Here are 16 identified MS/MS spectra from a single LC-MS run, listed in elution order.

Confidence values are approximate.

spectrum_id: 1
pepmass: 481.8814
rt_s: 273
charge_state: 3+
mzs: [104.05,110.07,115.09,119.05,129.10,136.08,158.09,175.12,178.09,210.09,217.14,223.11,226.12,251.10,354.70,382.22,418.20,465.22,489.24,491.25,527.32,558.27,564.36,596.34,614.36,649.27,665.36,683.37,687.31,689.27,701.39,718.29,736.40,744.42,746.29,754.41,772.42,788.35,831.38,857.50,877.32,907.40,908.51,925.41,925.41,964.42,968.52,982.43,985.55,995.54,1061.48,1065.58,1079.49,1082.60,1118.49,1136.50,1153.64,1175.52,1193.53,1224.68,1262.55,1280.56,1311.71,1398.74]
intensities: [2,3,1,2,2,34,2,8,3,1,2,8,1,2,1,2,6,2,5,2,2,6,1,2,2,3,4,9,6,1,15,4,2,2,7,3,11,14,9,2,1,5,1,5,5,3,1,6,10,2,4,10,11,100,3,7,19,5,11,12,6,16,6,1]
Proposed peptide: YSGGPGHTEGYYR
Assignment confidence: 99%
Theoretical neutral mass: 1442.6215 Da
Cleavages seen: 10 of 12
Peak identities: 175.12 (y1), 558.27 (y4), 687.31 (y5), 788.35 (y6), 925.41 (y7), 982.43 (y8), 1079.49 (y9), 1136.50 (y10), 1193.53 (y11), 1280.56 (y12), 251.10 (b2), 158.09 (y1-17), 907.40 (y7-18), 964.42 (y8-18), 1061.48 (y9-18), 1118.49 (y10-18), 1175.52 (y11-18), 1262.55 (y12-18), 223.11 (a2), 110.07 (Imm-H), 136.08 (Imm-Y)

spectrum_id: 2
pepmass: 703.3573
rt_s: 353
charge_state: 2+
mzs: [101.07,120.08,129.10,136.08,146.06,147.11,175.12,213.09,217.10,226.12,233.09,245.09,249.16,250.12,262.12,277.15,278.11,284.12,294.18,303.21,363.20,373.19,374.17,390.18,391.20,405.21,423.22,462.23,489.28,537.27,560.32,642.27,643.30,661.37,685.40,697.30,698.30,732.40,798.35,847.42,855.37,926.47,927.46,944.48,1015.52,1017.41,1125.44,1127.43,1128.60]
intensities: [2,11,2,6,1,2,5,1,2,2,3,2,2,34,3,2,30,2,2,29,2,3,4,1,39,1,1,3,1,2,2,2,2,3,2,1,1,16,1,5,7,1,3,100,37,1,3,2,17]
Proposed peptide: NYLAPDATAADKR
Assignment confidence: 99%
Theoretical neutral mass: 1404.6997 Da
Cleavages seen: 10 of 12
Peak identities: 175.12 (y1), 303.21 (y2), 489.28 (y4), 560.32 (y5), 661.37 (y6), 732.40 (y7), 847.42 (y8), 944.48 (y9), 1015.52 (y10), 1128.60 (y11), 278.11 (b2), 391.20 (b3), 462.23 (b4), 926.47 (y9-18), 374.17 (b3-17), 250.12 (a2), 363.20 (a3), 213.09 (int(PD)), 249.16 (int(YL-28)), 277.15 (int(YL)), 284.12 (int(APD)), 136.08 (Imm-Y)

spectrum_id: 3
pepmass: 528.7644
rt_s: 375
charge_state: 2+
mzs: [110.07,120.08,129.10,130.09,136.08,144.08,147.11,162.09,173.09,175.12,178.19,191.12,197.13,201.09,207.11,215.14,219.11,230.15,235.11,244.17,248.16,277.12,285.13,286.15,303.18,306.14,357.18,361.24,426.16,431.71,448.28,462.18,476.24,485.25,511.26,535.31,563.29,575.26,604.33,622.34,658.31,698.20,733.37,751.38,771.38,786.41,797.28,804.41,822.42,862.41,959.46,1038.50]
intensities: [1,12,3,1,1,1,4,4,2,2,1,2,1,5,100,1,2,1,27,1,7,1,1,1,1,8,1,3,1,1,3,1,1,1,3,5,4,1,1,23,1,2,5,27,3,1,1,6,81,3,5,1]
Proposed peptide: SFAESSSLTK
Assignment confidence: 99%
Theoretical neutral mass: 1055.5135 Da
Cleavages seen: 9 of 9
Peak identities: 147.11 (y1), 248.16 (y2), 361.24 (y3), 448.28 (y4), 535.31 (y5), 622.34 (y6), 751.38 (y7), 822.42 (y8), 485.25 (y9(2+)), 235.11 (b2), 306.14 (b3), 129.10 (y1-18), 130.09 (y1-17), 230.15 (y2-18), 604.33 (y6-18), 733.37 (y7-18), 804.41 (y8-18), 476.24 (y9-18(2+)), 207.11 (a2), 173.09 (int(AE-28)), 191.12 (int(FA-28)), 197.13 (int(LT-18)), 201.09 (int(AE)), 215.14 (int(LT)), 219.11 (int(FA)), 120.08 (Imm-F)

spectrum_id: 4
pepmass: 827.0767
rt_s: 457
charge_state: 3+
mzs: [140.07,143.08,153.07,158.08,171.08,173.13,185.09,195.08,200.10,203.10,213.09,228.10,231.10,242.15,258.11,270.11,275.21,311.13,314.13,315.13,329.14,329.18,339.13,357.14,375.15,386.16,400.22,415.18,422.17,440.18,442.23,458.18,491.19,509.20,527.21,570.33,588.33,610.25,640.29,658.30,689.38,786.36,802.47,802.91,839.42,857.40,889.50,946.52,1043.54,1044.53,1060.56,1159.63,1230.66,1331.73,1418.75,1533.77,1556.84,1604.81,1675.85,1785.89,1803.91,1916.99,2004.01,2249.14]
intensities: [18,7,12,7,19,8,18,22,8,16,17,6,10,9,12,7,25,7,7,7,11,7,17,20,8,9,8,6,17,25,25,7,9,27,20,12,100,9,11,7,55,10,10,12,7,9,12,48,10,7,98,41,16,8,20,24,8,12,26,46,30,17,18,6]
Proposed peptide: ETGSTSIQAADSTAVNGSITPTDKK
Assignment confidence: 99%
Theoretical neutral mass: 2478.2086 Da
Cleavages seen: 18 of 24
Peak identities: 275.21 (y2), 588.33 (y5), 689.38 (y6), 802.47 (y7), 889.50 (y8), 946.52 (y9), 1060.56 (y10), 1159.63 (y11), 1230.66 (y12), 1418.75 (y14), 1533.77 (y15), 1604.81 (y16), 802.91 (y16(2+)), 1675.85 (y17), 1803.91 (y18), 1916.99 (y19), 2004.01 (y20), 2249.14 (y23), 231.10 (b2), 375.15 (b4), 570.33 (y5-18), 1043.54 (y10-17), 1785.89 (y18-18), 1044.53 (y21-17(2+)), 213.09 (b2-18), 270.11 (b3-18), 357.14 (b4-18), 458.18 (b5-18), 658.30 (b7-18), 786.36 (b8-18), 857.40 (b9-18), 203.10 (a2), 143.08 (int(AA)), 200.10 (int(QA)), 242.15 (int(IQ)), 258.11 (int(AAD)), 314.13 (int(PTD)), 329.18 (int(SIQ)), 386.16 (int(QAAD)), 415.18 (int(TPTD)), 442.23 (int(PTDK))

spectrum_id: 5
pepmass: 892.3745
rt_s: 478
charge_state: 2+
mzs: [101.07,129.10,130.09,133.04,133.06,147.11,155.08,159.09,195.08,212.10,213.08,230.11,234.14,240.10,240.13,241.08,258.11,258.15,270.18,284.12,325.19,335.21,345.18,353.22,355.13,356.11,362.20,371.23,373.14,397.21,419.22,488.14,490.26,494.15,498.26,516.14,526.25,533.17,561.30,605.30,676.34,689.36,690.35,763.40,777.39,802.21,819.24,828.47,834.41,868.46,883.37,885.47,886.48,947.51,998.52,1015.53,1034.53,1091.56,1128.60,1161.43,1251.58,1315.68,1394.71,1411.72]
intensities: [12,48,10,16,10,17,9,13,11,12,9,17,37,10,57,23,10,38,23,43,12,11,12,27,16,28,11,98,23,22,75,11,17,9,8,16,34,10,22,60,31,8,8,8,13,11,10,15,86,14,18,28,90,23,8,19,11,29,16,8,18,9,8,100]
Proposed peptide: QEDC[Carbamidomethyl]C[Carbamidomethyl]GSIGTAWGQSK
Assignment confidence: 99%
Theoretical neutral mass: 1782.7301 Da
Cleavages seen: 14 of 15
Peak identities: 147.11 (y1), 234.14 (y2), 362.20 (y3), 419.22 (y4), 605.30 (y5), 676.34 (y6), 777.39 (y7), 834.41 (y8), 947.51 (y9), 1034.53 (y10), 1091.56 (y11), 1251.58 (y12), 258.11 (b2), 373.14 (b3), 533.17 (b4), 129.10 (y1-18), 130.09 (y1-17), 345.18 (y3-17), 240.10 (b2-18), 241.08 (b2-17), 355.13 (b3-18), 356.11 (b3-17), 516.14 (b4-17), 819.24 (b7-18), 1161.43 (b11-18), 101.07 (a1), 230.11 (a2), 883.37 (parent-18(2+)), 240.13 (int(GSI-18)), 258.15 (int(GSI)), 133.04 (Imm-C(cam)), 159.09 (Imm-W)

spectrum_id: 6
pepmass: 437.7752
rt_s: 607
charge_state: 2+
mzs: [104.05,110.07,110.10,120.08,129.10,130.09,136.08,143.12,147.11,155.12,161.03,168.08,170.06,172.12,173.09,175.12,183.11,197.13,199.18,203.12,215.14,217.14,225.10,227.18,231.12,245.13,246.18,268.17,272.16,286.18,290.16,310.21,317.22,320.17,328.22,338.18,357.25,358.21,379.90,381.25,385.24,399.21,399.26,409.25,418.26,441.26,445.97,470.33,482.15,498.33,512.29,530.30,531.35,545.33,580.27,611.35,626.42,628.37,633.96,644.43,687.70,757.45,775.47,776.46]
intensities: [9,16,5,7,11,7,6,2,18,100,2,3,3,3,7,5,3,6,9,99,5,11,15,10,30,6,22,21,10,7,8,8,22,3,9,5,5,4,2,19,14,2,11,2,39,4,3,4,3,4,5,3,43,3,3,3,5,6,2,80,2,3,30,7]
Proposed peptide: VMILTAVK
Assignment confidence: 99%
Theoretical neutral mass: 873.5358 Da
Cleavages seen: 7 of 7
Peak identities: 147.11 (y1), 246.18 (y2), 317.22 (y3), 418.26 (y4), 531.35 (y5), 644.43 (y6), 775.47 (y7), 231.12 (b2), 129.10 (y1-18), 130.09 (y1-17), 626.42 (y6-18), 203.12 (a2), 173.09 (int(TA)), 197.13 (int(LT-18)), 199.18 (int(IL-28)), 215.14 (int(LT)), 217.14 (int(MI-28)), 227.18 (int(IL)), 245.13 (int(MI)), 268.17 (int(LTA-18)), 272.16 (int(TAV)), 286.18 (int(LTA)), 310.21 (int(ILT-18)), 328.22 (int(ILT)), 358.21 (int(MIL)), 399.26 (int(ILTA)), 104.05 (Imm-M)

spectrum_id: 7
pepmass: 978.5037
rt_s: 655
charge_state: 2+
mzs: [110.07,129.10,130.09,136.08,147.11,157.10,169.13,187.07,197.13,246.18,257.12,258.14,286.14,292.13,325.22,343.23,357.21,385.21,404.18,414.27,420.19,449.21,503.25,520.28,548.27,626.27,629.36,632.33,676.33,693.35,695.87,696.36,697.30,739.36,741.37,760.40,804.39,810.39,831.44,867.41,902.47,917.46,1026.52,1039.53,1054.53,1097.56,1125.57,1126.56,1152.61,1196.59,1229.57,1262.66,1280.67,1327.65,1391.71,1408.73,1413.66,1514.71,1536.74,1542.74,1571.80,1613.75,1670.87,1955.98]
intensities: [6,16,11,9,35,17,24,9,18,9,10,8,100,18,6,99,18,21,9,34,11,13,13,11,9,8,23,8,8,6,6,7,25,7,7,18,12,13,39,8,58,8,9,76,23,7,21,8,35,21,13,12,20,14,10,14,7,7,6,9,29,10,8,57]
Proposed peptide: VGEVYQQLHAAMSQAPVK
Assignment confidence: 99%
Theoretical neutral mass: 1954.9935 Da
Cleavages seen: 15 of 17
Peak identities: 147.11 (y1), 246.18 (y2), 343.23 (y3), 414.27 (y4), 629.36 (y6), 760.40 (y7), 831.44 (y8), 902.47 (y9), 1039.53 (y10), 520.28 (y10(2+)), 1152.61 (y11), 1280.67 (y12), 1408.73 (y13), 1571.80 (y14), 1670.87 (y15), 157.10 (b2), 286.14 (b3), 385.21 (b4), 548.27 (b5), 676.33 (b6), 804.39 (b7), 917.46 (b8), 1054.53 (b9), 1125.57 (b10), 1196.59 (b11), 1327.65 (b12), 1542.74 (b14), 1613.75 (b15), 130.09 (y1-17), 325.22 (y3-18), 1262.66 (y12-18), 632.33 (y12-17(2+)), 1391.71 (y13-17), 695.87 (y13-18(2+)), 696.36 (y13-17(2+)), 129.10 (a2), 258.14 (a3), 357.21 (a4), 169.13 (int(PV-28)), 187.07 (int(GE)), 197.13 (int(PV)), 257.12 (int(QQ)), 292.13 (int(YQ)), 420.19 (int(YQQ)), 449.21 (int(GEVY)), 110.07 (Imm-H), 136.08 (Imm-Y)

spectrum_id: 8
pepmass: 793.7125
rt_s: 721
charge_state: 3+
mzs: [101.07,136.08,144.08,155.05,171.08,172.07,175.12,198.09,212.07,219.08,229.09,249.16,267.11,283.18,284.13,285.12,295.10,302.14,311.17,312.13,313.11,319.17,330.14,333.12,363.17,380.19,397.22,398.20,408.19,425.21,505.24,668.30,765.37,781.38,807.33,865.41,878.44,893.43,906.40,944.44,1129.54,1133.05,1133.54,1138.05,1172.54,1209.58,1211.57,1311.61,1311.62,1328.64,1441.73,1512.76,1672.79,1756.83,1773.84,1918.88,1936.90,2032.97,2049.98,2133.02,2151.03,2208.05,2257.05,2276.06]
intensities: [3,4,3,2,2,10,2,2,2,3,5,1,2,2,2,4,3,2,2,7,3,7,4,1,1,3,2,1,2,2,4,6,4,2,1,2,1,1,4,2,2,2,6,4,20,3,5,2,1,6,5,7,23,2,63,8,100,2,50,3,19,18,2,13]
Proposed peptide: NGGTLYTC[Carbamidomethyl]ALRPMYIYGEGSR
Assignment confidence: 99%
Theoretical neutral mass: 2378.1147 Da
Cleavages seen: 17 of 20
Peak identities: 175.12 (y1), 319.17 (y3), 505.24 (y5), 668.30 (y6), 781.38 (y7), 944.44 (y8), 1172.54 (y10), 1328.64 (y11), 1441.73 (y12), 1512.76 (y13), 1672.79 (y14), 1773.84 (y15), 1936.90 (y16), 2049.98 (y17), 2151.03 (y18), 2208.05 (y19), 1133.05 (y20(2+)), 172.07 (b2), 229.09 (b3), 330.14 (b4), 302.14 (y3-17), 1311.62 (y11-17), 1918.88 (y16-18), 2032.97 (y17-17), 2133.02 (y18-18), 155.05 (b2-17), 212.07 (b3-17), 312.13 (b4-18), 313.11 (b4-17), 425.21 (b5-18), 144.08 (a2), 333.12 (int(TC[Carbamidomethyl]A)), 136.08 (Imm-Y)

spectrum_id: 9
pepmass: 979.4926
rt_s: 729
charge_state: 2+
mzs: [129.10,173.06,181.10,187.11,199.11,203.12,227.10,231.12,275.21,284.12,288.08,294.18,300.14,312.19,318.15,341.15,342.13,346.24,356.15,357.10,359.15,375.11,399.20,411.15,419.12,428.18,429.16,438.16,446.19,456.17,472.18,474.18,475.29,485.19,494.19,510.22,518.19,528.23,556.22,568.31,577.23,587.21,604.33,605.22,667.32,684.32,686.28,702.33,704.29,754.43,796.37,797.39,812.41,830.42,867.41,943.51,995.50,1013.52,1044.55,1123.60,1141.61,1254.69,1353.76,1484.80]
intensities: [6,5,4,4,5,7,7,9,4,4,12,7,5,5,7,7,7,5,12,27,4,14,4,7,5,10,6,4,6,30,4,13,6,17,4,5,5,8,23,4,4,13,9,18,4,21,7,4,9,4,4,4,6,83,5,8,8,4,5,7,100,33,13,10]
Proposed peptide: DGDSVMVLPTIPEEEAKK
Assignment confidence: 99%
Theoretical neutral mass: 1956.9714 Da
Cleavages seen: 14 of 17
Peak identities: 275.21 (y2), 346.24 (y3), 475.29 (y4), 604.33 (y5), 830.42 (y7), 943.51 (y8), 1044.55 (y9), 1141.61 (y10), 1254.69 (y11), 1353.76 (y12), 1484.80 (y13), 173.06 (b2), 288.08 (b3), 375.11 (b4), 474.18 (b5), 605.22 (b6), 704.29 (b7), 129.10 (y1-18), 812.41 (y7-18), 1123.60 (y10-18), 357.10 (b4-18), 456.17 (b5-18), 587.21 (b6-18), 686.28 (b7-18), 446.19 (a5), 577.23 (a6), 181.10 (int(PT-18)), 187.11 (int(SV)), 199.11 (int(PT)), 203.12 (int(VM-28)), 227.10 (int(PE)), 231.12 (int(VM)), 294.18 (int(LPT-18)), 300.14 (int(SVM-18)), 312.19 (int(LPT)), 318.15 (int(SVM)), 356.15 (int(PEE)), 359.15 (int(GDSV)), 485.19 (int(PEEE)), 556.22 (int(PEEEA)), 684.32 (int(PEEEAK))

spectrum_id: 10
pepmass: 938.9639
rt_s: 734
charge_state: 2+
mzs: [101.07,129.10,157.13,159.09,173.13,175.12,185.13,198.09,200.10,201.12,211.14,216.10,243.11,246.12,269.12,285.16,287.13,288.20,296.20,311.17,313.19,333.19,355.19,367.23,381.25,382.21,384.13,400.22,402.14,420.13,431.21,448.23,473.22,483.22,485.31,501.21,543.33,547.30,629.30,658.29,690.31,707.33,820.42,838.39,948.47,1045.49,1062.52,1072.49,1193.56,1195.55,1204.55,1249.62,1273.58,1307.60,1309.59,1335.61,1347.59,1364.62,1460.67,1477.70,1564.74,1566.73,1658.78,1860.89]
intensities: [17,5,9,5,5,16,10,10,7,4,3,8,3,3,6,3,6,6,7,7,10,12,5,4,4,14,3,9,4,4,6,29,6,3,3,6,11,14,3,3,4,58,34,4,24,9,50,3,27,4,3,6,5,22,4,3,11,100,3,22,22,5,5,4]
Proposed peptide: LAQSLGNMNQIC[Carbamidomethyl]VC[Carbamidomethyl]IR
Assignment confidence: 99%
Theoretical neutral mass: 1875.9117 Da
Cleavages seen: 14 of 15
Peak identities: 175.12 (y1), 288.20 (y2), 448.23 (y3), 547.30 (y4), 707.33 (y5), 820.42 (y6), 948.47 (y7), 1062.52 (y8), 1193.56 (y9), 1307.60 (y10), 1364.62 (y11), 1477.70 (y12), 1564.74 (y13), 185.13 (b2), 313.19 (b3), 400.22 (b4), 431.21 (y3-17), 690.31 (y5-17), 1045.49 (y8-17), 1347.59 (y11-17), 1460.67 (y12-17), 838.39 (y14-17(2+)), 382.21 (b4-18), 157.13 (a2), 173.13 (int(SL-28)), 198.09 (int(QS-18)), 200.10 (int(AQ)), 201.12 (int(SL)), 216.10 (int(QS)), 243.11 (int(NQ)), 269.12 (int(AQS-18)), 287.13 (int(AQS)), 420.13 (int(C[Carbamidomethyl]VC[Carbamidomethyl])), 101.07 (Imm-Q)

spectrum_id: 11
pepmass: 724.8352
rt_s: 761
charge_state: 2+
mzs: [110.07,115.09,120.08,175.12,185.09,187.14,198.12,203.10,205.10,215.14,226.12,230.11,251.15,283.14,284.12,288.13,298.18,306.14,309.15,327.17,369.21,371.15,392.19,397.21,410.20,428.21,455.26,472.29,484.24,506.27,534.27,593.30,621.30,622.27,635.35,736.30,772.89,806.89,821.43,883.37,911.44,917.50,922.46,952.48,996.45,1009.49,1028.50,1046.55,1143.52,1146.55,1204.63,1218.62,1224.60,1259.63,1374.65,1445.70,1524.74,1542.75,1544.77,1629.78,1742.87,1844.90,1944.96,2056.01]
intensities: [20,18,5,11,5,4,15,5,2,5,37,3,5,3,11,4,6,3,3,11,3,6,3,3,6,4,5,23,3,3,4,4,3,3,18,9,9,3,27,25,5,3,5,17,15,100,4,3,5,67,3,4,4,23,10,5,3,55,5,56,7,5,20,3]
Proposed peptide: FGTFLFNC[Carbamidomethyl]ESAR
Assignment confidence: 90%
Theoretical neutral mass: 1447.6554 Da
Cleavages seen: 7 of 11
Peak identities: 175.12 (y1), 622.27 (y5), 736.30 (y6), 883.37 (y7), 996.45 (y8), 1143.52 (y9), 205.10 (b2), 306.14 (b3), 288.13 (b3-18), 120.08 (Imm-F)

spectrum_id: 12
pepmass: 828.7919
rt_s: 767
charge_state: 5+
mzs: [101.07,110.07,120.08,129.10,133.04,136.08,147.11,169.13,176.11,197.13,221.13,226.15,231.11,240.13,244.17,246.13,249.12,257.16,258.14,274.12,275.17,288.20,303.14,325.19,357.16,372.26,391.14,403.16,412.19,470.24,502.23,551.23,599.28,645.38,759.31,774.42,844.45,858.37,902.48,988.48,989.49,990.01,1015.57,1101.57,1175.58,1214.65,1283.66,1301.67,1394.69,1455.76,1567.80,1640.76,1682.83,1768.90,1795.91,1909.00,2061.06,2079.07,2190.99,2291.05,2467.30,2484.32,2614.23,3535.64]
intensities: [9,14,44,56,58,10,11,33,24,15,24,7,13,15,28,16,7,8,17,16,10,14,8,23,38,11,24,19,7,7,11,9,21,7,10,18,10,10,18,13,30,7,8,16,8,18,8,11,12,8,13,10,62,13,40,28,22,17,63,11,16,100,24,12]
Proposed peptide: FTC[Carbamidomethyl]PVC[Carbamidomethyl]LEVYEKPVQVPC[Carbamidomethyl]GHVFC[Carbamidomethyl]SAC[Carbamidomethyl]LQEC[Carbamidomethyl]LKPK
Assignment confidence: 90%
Theoretical neutral mass: 4138.9270 Da
Cleavages seen: 13 of 33
Peak identities: 147.11 (y1), 244.17 (y2), 372.26 (y3), 645.38 (y5), 774.42 (y6), 902.48 (y7), 1015.57 (y8), 1175.58 (y9), 1640.76 (y13), 2190.99 (y18), 2614.23 (y22), 3535.64 (y29), 249.12 (b2), 129.10 (y1-18), 226.15 (y2-18), 231.11 (b2-18), 391.14 (b3-18), 221.13 (a2), 325.19 (int(PVQ)), 357.16 (int(C[Carbamidomethyl]PV)), 403.16 (int(C[Carbamidomethyl]LE)), 470.24 (int(PVC[Carbamidomethyl]L)), 502.23 (int(VC[Carbamidomethyl]LE)), 551.23 (int(PC[Carbamidomethyl]GHV)), 599.28 (int(PVC[Carbamidomethyl]LE)), 101.07 (Imm-Q), 110.07 (Imm-H), 120.08 (Imm-F), 133.04 (Imm-C(cam)), 136.08 (Imm-Y)

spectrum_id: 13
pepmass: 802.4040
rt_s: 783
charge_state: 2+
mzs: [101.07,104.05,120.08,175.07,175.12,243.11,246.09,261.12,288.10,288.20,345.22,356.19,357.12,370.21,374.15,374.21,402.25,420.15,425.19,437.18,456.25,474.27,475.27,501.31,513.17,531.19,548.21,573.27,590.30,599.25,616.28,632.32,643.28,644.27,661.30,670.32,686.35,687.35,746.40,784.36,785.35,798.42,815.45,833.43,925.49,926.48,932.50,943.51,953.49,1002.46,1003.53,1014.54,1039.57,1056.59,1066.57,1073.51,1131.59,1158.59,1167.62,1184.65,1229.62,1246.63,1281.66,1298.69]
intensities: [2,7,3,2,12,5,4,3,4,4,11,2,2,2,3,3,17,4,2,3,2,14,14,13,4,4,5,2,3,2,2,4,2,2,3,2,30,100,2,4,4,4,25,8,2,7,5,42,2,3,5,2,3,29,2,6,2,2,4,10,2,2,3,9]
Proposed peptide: SSMNQLQQWVNLR
Assignment confidence: 99%
Theoretical neutral mass: 1602.7937 Da
Cleavages seen: 10 of 12
Peak identities: 175.12 (y1), 288.20 (y2), 402.25 (y3), 501.31 (y4), 815.45 (y6), 943.51 (y7), 1056.59 (y8), 1184.65 (y9), 1298.69 (y10), 175.07 (b2), 420.15 (b4), 548.21 (b5), 661.30 (b6), 798.42 (y6-17), 926.48 (y7-17), 1039.57 (y8-17), 1167.62 (y9-17), 1281.66 (y10-17), 288.10 (b3-18), 531.19 (b5-17), 643.28 (b6-18), 644.27 (b6-17), 243.11 (int(NQ)), 246.09 (int(MN)), 356.19 (int(NQL)), 370.21 (int(QLQ)), 374.15 (int(MNQ)), 101.07 (Imm-Q), 104.05 (Imm-M)

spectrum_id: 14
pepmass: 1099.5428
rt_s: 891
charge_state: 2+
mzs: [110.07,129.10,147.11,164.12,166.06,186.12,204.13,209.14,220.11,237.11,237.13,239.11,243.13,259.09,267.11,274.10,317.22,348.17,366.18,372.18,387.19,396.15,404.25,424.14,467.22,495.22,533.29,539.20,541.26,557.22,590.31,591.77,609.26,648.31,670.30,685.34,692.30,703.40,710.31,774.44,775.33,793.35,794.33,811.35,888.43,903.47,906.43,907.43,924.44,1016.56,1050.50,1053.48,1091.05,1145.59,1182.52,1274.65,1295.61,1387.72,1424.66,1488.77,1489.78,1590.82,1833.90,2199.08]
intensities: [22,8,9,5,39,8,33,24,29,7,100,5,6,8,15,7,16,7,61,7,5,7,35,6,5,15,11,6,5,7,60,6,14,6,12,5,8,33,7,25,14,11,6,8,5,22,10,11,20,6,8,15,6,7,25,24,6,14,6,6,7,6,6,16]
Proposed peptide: VHEENTTIEELEALGESLGK
Assignment confidence: 99%
Theoretical neutral mass: 2197.0750 Da
Cleavages seen: 18 of 19
Peak identities: 147.11 (y1), 204.13 (y2), 317.22 (y3), 404.25 (y4), 533.29 (y5), 590.31 (y6), 703.40 (y7), 774.44 (y8), 903.47 (y9), 1016.56 (y10), 1145.59 (y11), 1274.65 (y12), 1387.72 (y13), 1488.77 (y14), 237.13 (b2), 366.18 (b3), 495.22 (b4), 609.26 (b5), 710.31 (b6), 811.35 (b7), 924.44 (b8), 1053.48 (b9), 1182.52 (b10), 591.77 (b10(2+)), 1295.61 (b11), 648.31 (b11(2+)), 1424.66 (b12), 129.10 (y1-18), 186.12 (y2-18), 348.17 (b3-18), 692.30 (b6-18), 793.35 (b7-18), 794.33 (b7-17), 906.43 (b8-18), 907.43 (b8-17), 209.14 (a2), 467.22 (a4), 239.11 (int(HE-28)), 243.13 (int(IE)), 259.09 (int(EE)), 267.11 (int(HE)), 274.10 (int(GES)), 372.18 (int(IEE)), 387.19 (int(LGES)), 396.15 (int(HEE)), 110.07 (Imm-H)

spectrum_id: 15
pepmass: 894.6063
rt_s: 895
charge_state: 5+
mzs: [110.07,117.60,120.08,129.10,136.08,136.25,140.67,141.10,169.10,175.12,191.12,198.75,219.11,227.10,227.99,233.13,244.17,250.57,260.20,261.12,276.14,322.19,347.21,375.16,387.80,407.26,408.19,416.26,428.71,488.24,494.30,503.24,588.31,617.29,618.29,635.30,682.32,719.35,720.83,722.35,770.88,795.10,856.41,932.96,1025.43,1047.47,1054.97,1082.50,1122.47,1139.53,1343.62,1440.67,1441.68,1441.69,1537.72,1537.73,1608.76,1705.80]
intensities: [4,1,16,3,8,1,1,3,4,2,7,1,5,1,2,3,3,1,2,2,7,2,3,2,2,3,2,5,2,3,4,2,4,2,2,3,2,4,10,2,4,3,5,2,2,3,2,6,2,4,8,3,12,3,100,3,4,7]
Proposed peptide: AFGVTDEGFSVC[Carbamidomethyl]C[Carbamidomethyl]HIHGFAPYFYTPAPPGFGPEHMGDLQR
Assignment confidence: 90%
Theoretical neutral mass: 4467.9929 Da
Cleavages seen: 14 of 39
Peak identities: 175.12 (y1), 416.26 (y3), 588.31 (y5), 719.35 (y6), 856.41 (y7), 428.71 (y7(2+)), 1082.50 (y9), 1139.53 (y10), 1343.62 (y12), 1440.67 (y13), 720.83 (y13(2+)), 1537.72 (y14), 1608.76 (y15), 1705.80 (y16), 219.11 (b2), 276.14 (b3), 191.12 (a2), 141.10 (int(AP-28)), 169.10 (int(AP)), 227.10 (int(PE)), 233.13 (int(PY-28)), 261.12 (int(PY)), 110.07 (Imm-H), 120.08 (Imm-F), 136.08 (Imm-Y), 1441.69 (y13 13C)

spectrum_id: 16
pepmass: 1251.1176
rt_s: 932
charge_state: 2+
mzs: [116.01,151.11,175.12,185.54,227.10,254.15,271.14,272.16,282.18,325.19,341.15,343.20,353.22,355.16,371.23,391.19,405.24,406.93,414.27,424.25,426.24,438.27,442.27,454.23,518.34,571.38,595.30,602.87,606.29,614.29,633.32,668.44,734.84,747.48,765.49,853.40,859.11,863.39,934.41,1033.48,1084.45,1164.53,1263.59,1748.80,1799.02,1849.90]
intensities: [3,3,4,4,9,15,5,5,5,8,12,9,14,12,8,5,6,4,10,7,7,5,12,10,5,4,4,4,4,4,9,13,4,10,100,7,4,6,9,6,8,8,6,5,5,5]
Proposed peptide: VNGLQLQLNEEVMVADDLESER
Assignment confidence: 90%
Theoretical neutral mass: 2500.2115 Da
Cleavages seen: 10 of 21
Peak identities: 175.12 (y1), 391.19 (y3), 633.32 (y5), 863.39 (y7), 934.41 (y8), 1033.48 (y9), 1164.53 (y10), 1263.59 (y11), 1748.80 (y15), 271.14 (b3)

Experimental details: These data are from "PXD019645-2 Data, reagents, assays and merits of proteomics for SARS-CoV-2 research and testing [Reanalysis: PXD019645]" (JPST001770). Protein digestion was performed with trypsin. The experiment used Orbitrap Fusion Lumos as its mass spectrometer.